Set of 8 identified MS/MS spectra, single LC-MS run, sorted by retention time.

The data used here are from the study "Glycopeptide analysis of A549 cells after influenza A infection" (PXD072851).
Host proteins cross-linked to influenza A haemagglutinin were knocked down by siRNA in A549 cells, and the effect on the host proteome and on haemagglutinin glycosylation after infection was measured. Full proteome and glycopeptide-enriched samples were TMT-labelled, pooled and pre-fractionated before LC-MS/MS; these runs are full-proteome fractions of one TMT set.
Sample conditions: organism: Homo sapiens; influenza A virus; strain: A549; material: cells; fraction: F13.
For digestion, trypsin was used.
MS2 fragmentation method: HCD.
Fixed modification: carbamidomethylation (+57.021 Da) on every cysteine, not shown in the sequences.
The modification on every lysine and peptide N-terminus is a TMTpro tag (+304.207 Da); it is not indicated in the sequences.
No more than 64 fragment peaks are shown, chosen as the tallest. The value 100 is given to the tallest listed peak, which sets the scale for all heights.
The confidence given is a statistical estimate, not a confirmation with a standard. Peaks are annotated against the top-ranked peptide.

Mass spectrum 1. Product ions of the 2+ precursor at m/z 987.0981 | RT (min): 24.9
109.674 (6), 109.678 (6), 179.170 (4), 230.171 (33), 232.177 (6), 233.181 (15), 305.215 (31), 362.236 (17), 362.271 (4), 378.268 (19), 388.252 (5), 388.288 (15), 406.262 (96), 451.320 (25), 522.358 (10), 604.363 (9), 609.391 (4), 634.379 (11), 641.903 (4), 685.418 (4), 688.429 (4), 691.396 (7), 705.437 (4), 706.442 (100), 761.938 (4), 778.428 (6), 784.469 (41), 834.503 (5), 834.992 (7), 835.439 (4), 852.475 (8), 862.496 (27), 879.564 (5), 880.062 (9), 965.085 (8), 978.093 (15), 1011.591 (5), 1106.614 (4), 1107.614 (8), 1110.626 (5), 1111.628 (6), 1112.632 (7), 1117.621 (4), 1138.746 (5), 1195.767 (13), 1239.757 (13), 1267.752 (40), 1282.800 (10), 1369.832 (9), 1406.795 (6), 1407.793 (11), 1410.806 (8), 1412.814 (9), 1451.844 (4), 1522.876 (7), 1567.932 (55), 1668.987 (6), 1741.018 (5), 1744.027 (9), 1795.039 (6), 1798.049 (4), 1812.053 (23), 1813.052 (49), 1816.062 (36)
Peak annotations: y1 = 451.320, y2 = 522.358, y3 = 609.391, y4 = 706.442, y5 = 1138.746, y6 = 1195.767, y7 = 1282.800, y7²⁺ = 641.903, y8 = 1369.832, y8²⁺ = 685.418, y10 = 1567.932, y10²⁺ = 784.469, b1 = 406.262, b3 = 604.363, b4 = 691.396, b5 = 778.428, b7 = 1267.752, b7²⁺ = 634.379, b9 = 1451.844, b10 = 1522.876, b10²⁺ = 761.938, y4-H2O = 688.429, a1 = 378.268, a7 = 1239.757, parent-H2O²⁺ = 978.093, int. PTSSGK = 862.496, intact tag = 305.215
Candidate: TPTSSGKPSAK
Match confidence: 99%
Mods: only the fixed ones
Molecular formula: C68[13C]21H152N16[15N]6O26
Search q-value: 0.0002
Neutral mass: 1972.182 Da

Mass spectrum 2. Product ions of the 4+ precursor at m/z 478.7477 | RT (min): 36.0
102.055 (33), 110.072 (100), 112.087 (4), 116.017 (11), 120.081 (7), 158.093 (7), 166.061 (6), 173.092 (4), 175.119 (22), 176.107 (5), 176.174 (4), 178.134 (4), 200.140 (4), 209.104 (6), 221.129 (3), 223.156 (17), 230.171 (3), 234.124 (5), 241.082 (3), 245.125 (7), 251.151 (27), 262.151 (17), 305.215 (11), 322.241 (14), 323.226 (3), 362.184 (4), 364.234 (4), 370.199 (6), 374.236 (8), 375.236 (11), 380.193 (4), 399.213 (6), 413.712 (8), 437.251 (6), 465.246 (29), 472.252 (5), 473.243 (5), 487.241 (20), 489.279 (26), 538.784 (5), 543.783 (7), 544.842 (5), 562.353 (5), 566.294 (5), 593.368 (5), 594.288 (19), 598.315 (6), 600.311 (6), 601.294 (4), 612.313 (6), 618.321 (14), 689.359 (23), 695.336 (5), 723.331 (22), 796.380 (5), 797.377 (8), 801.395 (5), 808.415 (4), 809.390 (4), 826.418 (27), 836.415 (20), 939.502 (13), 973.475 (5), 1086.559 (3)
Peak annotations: y1 = 175.119, y2 = 262.151, y3 = 375.236, y4 = 489.279, y5 = 618.321, y6 = 689.359, y7 = 826.418, y7²⁺ = 413.712, y8 = 939.502, y9²⁺ = 538.784, b1 = 465.246, b2 = 594.288, b3 = 723.331, b4 = 836.415, b5 = 973.475, b5²⁺ = 487.241, b6 = 1086.559, b6²⁺ = 543.783, b7²⁺ = 612.313, y1-NH3 = 158.093, y2-NH3 = 245.125, y4-NH3 = 472.252, y5-H2O = 600.311, y5-NH3 = 601.294, y7-NH3 = 809.390, a1 = 437.251, a2 = 566.294, a3 = 695.336, a4 = 808.415, int. HA = 209.104, int. LH-CO = 223.156, int. LH = 251.151, int. ELH-H2O = 362.184, int. LHL = 364.234, int. ELH = 380.193, Imm-E = 102.055, Imm-H = 110.072, Imm-R-NH3 = 112.087, intact tag = 305.215
Candidate: CEELHLHAENLSR
Match confidence: 99%
Mods: only the fixed ones
Molecular formula: C74[13C]7H131N23[15N]2O26S
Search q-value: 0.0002
Neutral mass: 1910.962 Da

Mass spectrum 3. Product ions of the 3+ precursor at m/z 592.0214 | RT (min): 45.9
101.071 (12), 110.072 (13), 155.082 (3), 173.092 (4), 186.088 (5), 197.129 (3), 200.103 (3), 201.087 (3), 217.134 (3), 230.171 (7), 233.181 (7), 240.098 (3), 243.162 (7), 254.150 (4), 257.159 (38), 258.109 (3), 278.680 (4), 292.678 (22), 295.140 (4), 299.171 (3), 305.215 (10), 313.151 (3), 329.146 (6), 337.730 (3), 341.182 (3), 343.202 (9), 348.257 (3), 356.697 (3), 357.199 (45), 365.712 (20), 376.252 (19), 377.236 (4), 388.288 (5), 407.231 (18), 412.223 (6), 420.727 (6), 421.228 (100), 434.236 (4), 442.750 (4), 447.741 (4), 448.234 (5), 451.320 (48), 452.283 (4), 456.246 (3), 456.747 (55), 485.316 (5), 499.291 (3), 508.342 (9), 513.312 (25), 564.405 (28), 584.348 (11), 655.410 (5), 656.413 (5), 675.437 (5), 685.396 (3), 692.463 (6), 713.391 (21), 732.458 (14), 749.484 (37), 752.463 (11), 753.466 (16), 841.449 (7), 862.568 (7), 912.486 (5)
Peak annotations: y1 = 451.320, y2 = 564.405, y3 = 692.463, y4 = 749.484, y5 = 862.568, b1 = 376.252, b2 = 513.312, b2²⁺ = 257.159, b3 = 584.348, b3²⁺ = 292.678, b4 = 713.391, b4²⁺ = 357.199, b5 = 841.449, b5²⁺ = 421.228, b6 = 912.486, b6²⁺ = 456.747, y3-NH3 = 675.437, y4-NH3 = 732.458, b5-H2O²⁺ = 412.223, b6-H2O²⁺ = 447.741, b6-NH3²⁺ = 448.234, a1 = 348.257, a2 = 485.316, a4 = 685.396, int. AE-CO = 173.092, int. GQ = 186.088, int. QA = 200.103, int. AE = 201.087, int. EQ-H2O = 240.098, int. EQ = 258.109, int. IGQ = 299.171, int. AEQ = 329.146, Imm-Q = 101.071, Imm-H = 110.072, intact tag = 305.215
Candidate: AHAEQAIGQLK
Match confidence: 99%
Mods: only the fixed ones
Molecular formula: C66[13C]14H134N18[15N]4O22
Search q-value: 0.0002
Neutral mass: 1773.042 Da

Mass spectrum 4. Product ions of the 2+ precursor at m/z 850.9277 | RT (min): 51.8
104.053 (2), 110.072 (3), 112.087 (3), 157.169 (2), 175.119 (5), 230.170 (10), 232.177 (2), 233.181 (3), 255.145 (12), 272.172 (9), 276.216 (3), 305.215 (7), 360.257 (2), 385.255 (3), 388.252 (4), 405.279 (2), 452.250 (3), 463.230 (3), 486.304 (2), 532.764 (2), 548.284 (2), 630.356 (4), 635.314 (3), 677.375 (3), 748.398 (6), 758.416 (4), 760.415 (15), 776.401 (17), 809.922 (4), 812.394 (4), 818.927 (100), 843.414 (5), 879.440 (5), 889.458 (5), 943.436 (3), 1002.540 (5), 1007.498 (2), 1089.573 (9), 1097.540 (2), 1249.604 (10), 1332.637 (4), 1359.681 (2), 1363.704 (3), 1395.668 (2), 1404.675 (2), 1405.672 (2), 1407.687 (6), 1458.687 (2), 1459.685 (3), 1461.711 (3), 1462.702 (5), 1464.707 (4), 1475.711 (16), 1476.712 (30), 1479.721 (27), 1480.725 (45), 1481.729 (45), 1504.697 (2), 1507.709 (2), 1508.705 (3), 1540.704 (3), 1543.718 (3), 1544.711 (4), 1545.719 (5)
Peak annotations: y1 = 175.119, y2 = 272.172, y3 = 385.255, y4 = 486.304, y6 = 630.356, y7 = 758.416, y8 = 889.458, y9 = 1002.540, y10 = 1089.573, y11 = 1249.604, b1 = 452.250, b4 = 812.394, b5 = 943.436, y2-NH3 = 255.145, b2-CH4SO = 548.284, b3-CH4SO = 635.314, b4-CH4SO = 748.398, b5-CH4SO = 879.440, b6-CH4SO = 1007.498, parent-CH4SO²⁺ = 818.927, Imm-M = 104.053, Imm-R-NH3 = 112.087, intact tag = 305.215
Candidate: M(ox)CSLMQGSTLPR
Match confidence: 99%
Mods: oxidation on M1
Molecular formula: C63[13C]7H122N18[15N]2O22S3
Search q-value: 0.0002
Neutral mass: 1699.841 Da

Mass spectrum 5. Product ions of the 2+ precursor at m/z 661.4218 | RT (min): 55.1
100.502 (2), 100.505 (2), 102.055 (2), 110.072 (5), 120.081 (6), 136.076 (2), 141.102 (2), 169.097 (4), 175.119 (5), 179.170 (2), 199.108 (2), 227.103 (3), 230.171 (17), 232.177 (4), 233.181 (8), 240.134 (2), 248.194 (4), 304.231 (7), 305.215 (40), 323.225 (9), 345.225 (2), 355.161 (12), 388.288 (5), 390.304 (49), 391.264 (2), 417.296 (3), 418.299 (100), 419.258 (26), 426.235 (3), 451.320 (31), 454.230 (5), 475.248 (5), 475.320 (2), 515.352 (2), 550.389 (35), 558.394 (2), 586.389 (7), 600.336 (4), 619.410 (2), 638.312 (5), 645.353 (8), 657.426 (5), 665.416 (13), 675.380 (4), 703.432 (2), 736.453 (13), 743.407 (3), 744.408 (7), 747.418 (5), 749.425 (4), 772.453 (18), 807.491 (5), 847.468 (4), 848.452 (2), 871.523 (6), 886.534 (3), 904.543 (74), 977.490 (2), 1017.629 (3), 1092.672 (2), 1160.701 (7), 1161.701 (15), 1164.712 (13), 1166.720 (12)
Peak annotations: y1 = 451.320, y2 = 550.389, y3 = 665.416, y4 = 736.453, y5 = 807.491, y6 = 904.543, b1 = 418.299, b2 = 515.352, b3 = 586.389, b4 = 657.426, b5 = 772.453, b6 = 871.523, y6-H2O = 886.534, a1 = 390.304, a3 = 558.394, int. PA-CO = 141.102, int. PA = 169.097, int. PAA = 240.134, int. PAAD = 355.161, int. PAADV = 454.230, intact tag = 305.215
Candidate: LPAADVK
Match confidence: 99%
Mods: only the fixed ones
Molecular formula: C48[13C]14H106N10[15N]4O16
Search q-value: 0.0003
Neutral mass: 1320.829 Da

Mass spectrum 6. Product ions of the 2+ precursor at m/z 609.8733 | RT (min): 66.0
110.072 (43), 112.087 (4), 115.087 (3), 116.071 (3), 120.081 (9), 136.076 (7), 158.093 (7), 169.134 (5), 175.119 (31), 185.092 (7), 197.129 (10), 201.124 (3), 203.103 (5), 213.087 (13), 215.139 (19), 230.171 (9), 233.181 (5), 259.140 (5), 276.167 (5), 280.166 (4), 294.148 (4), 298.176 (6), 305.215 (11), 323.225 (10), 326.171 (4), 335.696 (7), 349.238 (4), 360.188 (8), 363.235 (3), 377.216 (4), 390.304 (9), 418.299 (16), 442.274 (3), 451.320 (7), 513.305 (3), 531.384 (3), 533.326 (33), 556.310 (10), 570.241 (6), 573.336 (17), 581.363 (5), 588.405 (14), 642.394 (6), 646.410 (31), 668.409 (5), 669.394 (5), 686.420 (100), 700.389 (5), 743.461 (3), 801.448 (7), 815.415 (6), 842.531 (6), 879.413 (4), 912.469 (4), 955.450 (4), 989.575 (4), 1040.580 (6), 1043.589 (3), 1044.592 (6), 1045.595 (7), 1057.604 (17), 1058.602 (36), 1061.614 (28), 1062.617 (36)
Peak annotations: y1 = 175.119, y2 = 276.167, y3 = 377.216, y5 = 573.336, y6 = 686.420, y7 = 801.448, b1 = 418.299, b2 = 533.326, b3 = 646.410, b4 = 743.461, b5 = 842.531, y1-NH3 = 158.093, y2-NH3 = 259.140, y3-NH3 = 360.188, y5-NH3 = 556.310, y6-H2O = 668.409, y6-NH3 = 669.394, a1 = 390.304, int. PV-CO = 169.134, int. TT-H2O = 185.092, int. PV = 197.129, int. VT = 201.124, int. TT = 203.103, int. PVT-H2O = 280.166, int. PVT = 298.176, int. DLP = 326.171, Imm-R-NH3 = 112.087, intact tag = 305.215
Candidate: LDLPVTTR
Match confidence: 99%
Mods: only the fixed ones
Molecular formula: C48[13C]7H96N12[15N]2O16
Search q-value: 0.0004
Neutral mass: 1217.732 Da

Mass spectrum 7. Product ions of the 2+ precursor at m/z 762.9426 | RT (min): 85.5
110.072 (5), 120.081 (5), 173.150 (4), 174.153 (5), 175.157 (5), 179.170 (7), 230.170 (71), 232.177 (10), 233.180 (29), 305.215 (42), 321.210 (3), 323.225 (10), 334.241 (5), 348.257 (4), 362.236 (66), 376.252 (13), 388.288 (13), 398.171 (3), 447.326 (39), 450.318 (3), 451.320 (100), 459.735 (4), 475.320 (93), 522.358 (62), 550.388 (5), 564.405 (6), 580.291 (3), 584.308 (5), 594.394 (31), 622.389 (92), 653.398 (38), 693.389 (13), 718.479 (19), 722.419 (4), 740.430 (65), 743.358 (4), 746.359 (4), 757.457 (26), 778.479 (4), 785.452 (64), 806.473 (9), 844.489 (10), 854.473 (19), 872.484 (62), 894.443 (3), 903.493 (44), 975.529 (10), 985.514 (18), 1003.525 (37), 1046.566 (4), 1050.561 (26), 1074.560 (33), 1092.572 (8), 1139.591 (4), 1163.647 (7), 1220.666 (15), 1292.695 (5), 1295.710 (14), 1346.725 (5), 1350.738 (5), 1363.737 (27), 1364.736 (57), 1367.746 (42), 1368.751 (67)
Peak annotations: y1 = 451.320, y2 = 522.358, y3 = 653.398, y4 = 740.430, y5 = 903.493, y6 = 1050.561, y7 = 1163.647, b1 = 362.236, b2 = 475.320, b3 = 622.389, b4 = 785.452, b5 = 872.484, b6 = 1003.525, b7 = 1074.560, y4-H2O = 722.419, b5-H2O = 854.473, b6-H2O = 985.514, a1 = 334.241, a2 = 447.326, a3 = 594.394, a4 = 757.457, a5 = 844.489, a6 = 975.529, a7 = 1046.566, int. FYS = 398.171, Imm-F = 120.081, intact tag = 305.215
Candidate: GLFYSMAK
Match confidence: 99%
Mods: only the fixed ones
Molecular formula: C59[13C]14H115N11[15N]4O17S
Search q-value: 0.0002
Neutral mass: 1523.871 Da

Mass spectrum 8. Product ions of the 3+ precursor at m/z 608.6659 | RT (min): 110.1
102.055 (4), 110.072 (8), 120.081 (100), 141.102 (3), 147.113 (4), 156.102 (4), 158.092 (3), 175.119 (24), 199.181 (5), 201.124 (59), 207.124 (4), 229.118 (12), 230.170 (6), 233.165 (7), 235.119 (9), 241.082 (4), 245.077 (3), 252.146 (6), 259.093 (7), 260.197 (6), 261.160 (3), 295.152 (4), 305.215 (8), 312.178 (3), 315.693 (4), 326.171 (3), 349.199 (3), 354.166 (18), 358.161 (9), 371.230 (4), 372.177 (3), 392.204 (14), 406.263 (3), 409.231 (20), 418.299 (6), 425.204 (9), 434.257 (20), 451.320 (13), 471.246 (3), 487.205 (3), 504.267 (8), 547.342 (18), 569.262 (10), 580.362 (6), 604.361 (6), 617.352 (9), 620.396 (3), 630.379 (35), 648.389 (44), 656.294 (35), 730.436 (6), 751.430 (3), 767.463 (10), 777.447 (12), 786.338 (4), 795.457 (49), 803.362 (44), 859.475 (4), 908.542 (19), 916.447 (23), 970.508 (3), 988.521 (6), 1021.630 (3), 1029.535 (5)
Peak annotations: y1 = 175.119, y2 = 312.178, y3 = 409.231, y4 = 569.262, y5 = 656.294, y6 = 803.362, y7 = 916.447, y8 = 1029.535, b1 = 434.257, b2 = 547.342, b3 = 648.389, b4 = 795.457, b5 = 908.542, b6 = 1021.630, y1-NH3 = 158.092, y2-NH3 = 295.152, y3-NH3 = 392.204, y6-NH3 = 786.338, b3-H2O = 630.379, b4-H2O = 777.447, a1 = 406.263, a3 = 620.396, a4 = 767.463, int. PH-CO = 207.124, int. FL-CO = 233.165, int. PH = 235.119, int. FL = 261.160, Imm-E = 102.055, Imm-H = 110.072, Imm-F = 120.081, intact tag = 305.215
Candidate: ELTFLLFSCPHR
Match confidence: 99%
Mods: only the fixed ones
Molecular formula: C78[13C]7H131N19[15N]2O21S
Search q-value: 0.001
Neutral mass: 1822.976 Da